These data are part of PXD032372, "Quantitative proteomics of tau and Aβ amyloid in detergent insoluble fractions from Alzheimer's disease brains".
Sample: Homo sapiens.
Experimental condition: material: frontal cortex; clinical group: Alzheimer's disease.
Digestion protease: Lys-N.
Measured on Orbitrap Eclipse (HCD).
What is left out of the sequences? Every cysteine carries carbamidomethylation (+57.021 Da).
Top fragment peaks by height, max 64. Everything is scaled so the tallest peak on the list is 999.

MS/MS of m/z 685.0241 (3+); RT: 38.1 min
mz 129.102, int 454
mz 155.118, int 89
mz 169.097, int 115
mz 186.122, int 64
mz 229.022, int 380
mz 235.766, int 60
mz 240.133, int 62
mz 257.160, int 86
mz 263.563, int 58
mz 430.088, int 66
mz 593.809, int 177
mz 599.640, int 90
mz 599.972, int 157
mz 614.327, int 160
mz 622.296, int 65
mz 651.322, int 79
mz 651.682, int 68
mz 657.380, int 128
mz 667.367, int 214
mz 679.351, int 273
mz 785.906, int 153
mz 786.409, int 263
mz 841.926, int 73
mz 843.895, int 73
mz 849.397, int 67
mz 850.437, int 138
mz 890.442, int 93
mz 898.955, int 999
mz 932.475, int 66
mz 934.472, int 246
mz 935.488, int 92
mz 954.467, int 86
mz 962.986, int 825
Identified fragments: 593.809 [y(10)²⁺], 651.322 [y(11)²⁺ +D], 785.906 [y(14)²⁺ +GVI], 850.437 [y(15)²⁺ +E], 898.955 [y(16)²⁺ +P], 599.640 [y(16)³⁺], 934.472 [y(17)²⁺ +A], 962.986 [y(18)²⁺ +G], 186.122 [b(2) +KG], 257.160 [b(3) +A], 841.926 [y(15)-NH3²⁺], 890.442 [y(16)-NH3²⁺], 954.467 [y(18)-NH3²⁺], 169.097 [b(2)-NH3], 240.133 [b(3)-NH3], 679.351 [precursor-NH3³⁺], 599.972 [y(16)³⁺ 13C], 786.409 [y(14)²⁺ 13C]
Best candidate: KGAPEGVIDRCTHIRVGST
Probability correct: 90%
Other possibilities: none found
PTMs: only the fixed ones; Calculated monoisotopic mass: 2052.0535 Da; Mass error: -1.5 ppm; Taxon: Homo sapiens